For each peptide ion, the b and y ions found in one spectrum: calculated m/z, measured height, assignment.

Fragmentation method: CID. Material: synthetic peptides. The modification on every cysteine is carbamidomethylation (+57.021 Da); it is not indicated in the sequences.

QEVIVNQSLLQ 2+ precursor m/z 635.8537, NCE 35
260.160 23 y2
373.245 3 y3
460.277 5 y4
569.329 2 b5
811.431 8 b7
898.463 10 b8
1011.547 63 b9
1013.599 2 y9
1124.631 100 b10

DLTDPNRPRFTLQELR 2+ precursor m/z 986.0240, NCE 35
288.203 2 y2
658.388 5 y5
763.931 100 y12²⁺
812.390 5 b7
842.426 3 b14²⁺
871.968 2 y14²⁺
898.968 5 b15²⁺
906.504 4 y7
909.442 6 b8
928.510 54 y15²⁺
1159.658 3 y9
1683.845 1 b14

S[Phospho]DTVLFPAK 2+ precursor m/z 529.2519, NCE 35
218.150 2 y2
283.033 4 b2
315.203 75 y3
384.080 11 b3
462.271 100 y4
483.149 36 b4
575.355 77 y5
596.233 47 b5
674.424 18 y6
743.301 27 b6
775.471 7 y7
840.354 1 b7
911.391 5 b8

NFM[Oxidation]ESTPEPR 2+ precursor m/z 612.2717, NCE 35
175.119 1 y1
262.119 12 b2
272.172 30 y2
401.214 3 y3
409.154 14 b3
481.716 19 y8²⁺
498.267 100 y4
538.197 26 b4
555.250 19 y9²⁺
599.315 31 y5
625.229 10 b5
686.347 35 y6
726.276 25 b6
815.389 37 y7
952.372 19 b8
962.425 48 y8
1049.424 1 b9

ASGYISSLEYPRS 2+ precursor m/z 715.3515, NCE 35
262.151 4 y2
359.204 53 y3
379.161 12 b4
426.217 2 y7²⁺
469.733 3 y8²⁺
492.245 30 b5
522.267 84 y4
526.275 4 y9²⁺
579.277 8 b6
607.806 4 y10²⁺
636.317 25 y11²⁺
651.310 60 y5
662.830 34 b12²⁺
666.309 14 b7
679.833 48 y12²⁺
764.394 25 y6
779.393 17 b8
851.426 26 y7
908.436 38 b9
938.458 100 y8
1051.542 26 y9
1071.499 39 b10
1168.552 5 b11
1214.605 2 y10

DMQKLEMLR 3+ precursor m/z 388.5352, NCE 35
175.119 15 y1
210.125 2 y3²⁺
247.075 18 b2
274.647 3 y4²⁺
288.203 11 y2
308.660 2 b5²⁺
331.189 14 y5²⁺
373.181 34 b6²⁺
375.133 5 b3
395.236 7 y6²⁺
419.243 20 y3
459.265 100 y7²⁺
495.243 2 b8²⁺
503.228 3 b4
524.786 3 y8²⁺
548.286 11 y4
616.312 2 b5
661.370 4 y5
745.355 1 b6

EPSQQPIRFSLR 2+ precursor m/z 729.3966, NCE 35
522.303 2 y4
616.349 3 y10²⁺
664.875 100 y11²⁺
1283.674 3 b11

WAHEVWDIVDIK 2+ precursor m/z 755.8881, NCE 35
260.197 9 y2
375.224 4 y3
395.183 7 b3
474.292 3 y4
494.279 7 y8²⁺
519.246 1 b8²⁺
524.225 8 b4
568.780 1 b9²⁺
587.376 11 y5
623.294 16 b5
626.293 4 b10²⁺
627.330 100 y10²⁺
662.848 7 y11²⁺
682.835 2 b11²⁺
702.403 7 y6
809.373 4 b6
888.483 26 y7
924.400 7 b7
987.551 21 y8
1037.484 5 b8
1116.594 18 y9
1136.552 7 b9
1251.579 18 b10
1253.652 4 y10
1364.663 5 b11

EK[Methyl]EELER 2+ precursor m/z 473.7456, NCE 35
175.119 21 y1
272.160 3 b2
304.162 7 y2
338.169 1 y5²⁺
401.203 8 b3
409.224 100 y6²⁺
417.246 19 y3
530.246 8 b4
546.288 13 y4
643.330 5 b5
675.331 31 y5
772.372 20 b6

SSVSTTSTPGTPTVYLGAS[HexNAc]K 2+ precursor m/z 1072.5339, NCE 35
361.172 2 b4
437.224 1 y2
462.219 3 b5
563.267 7 b6
565.283 5 y4
650.299 5 b7
678.367 5 y5
697.364 26 y12²⁺
751.347 28 b8
791.404 5 y14²⁺
841.430 15 y6
892.452 2 y16²⁺
905.421 4 b10
935.968 29 y17²⁺
940.499 8 y7
985.502 4 y18²⁺
1006.469 23 b11
1029.018 6 y19²⁺
1041.546 9 y8
1138.599 24 y9
1204.569 2 b13
1239.647 3 y10
1296.668 4 y11
1303.638 19 b14
1393.721 100 y12
1466.701 10 b15
1494.769 12 y13
1579.785 9 b16
1581.801 21 y14
1636.807 2 b17
1682.848 5 y15
1707.844 5 b18